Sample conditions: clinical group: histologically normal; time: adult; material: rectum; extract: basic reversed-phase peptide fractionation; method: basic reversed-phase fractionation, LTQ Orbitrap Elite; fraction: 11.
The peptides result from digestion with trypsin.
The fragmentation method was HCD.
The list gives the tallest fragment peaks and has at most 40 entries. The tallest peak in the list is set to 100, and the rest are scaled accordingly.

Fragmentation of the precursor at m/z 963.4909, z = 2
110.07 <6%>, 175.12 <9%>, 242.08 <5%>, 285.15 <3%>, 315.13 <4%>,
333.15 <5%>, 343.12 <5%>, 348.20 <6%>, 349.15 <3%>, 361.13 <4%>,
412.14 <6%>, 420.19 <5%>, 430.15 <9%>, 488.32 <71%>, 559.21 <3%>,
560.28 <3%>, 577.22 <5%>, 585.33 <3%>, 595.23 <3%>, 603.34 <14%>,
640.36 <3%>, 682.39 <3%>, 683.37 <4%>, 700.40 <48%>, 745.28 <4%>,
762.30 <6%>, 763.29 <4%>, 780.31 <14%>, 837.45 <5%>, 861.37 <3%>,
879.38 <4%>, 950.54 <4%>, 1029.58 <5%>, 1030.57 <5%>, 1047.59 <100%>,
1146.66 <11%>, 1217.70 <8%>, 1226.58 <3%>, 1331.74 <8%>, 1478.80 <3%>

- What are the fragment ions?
  - 175.12: y1
- 488.32: y4
- 603.34: y5
- 700.40: y6
- 837.45: y7
- 950.54: y8
- 1047.59: y9
- 1146.66: y10
- 1217.70: y11
- 1331.74: y12
- 1478.80: y13
- 361.13: b4
- 595.23: b6
- 780.31: b8
- 879.38: b9
- 1226.58: b12
- 585.33: y5-18
- 682.39: y6-18
- 683.37: y6-17
- 1029.58: y9-18
- 1030.57: y9-17
- 242.08: b3-18
- 343.12: b4-18
- 430.15: b5-18
- 577.22: b6-18
- 762.30: b8-18
- 763.29: b8-17
- 861.37: b9-18
- 285.15: internal-NAV
- 333.15: internal-FNA
- 348.20: internal-PLH
- 349.15: internal-SFN
- 420.19: internal-SFNA
- 560.28: internal-PLHPN[Deamidated]
- 110.07: imm. H

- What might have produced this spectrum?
  * DSGTSFNAVPLHPN[Deamidated]TVLR	99%

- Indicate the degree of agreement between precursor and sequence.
  The expected m/z is 963.4894, making the error +1.5 ppm.

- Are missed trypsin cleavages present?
  None were missed.

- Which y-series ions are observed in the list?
  y1, y4, y5, y6, y7, y8, y9, y10, y11, y12 and y13.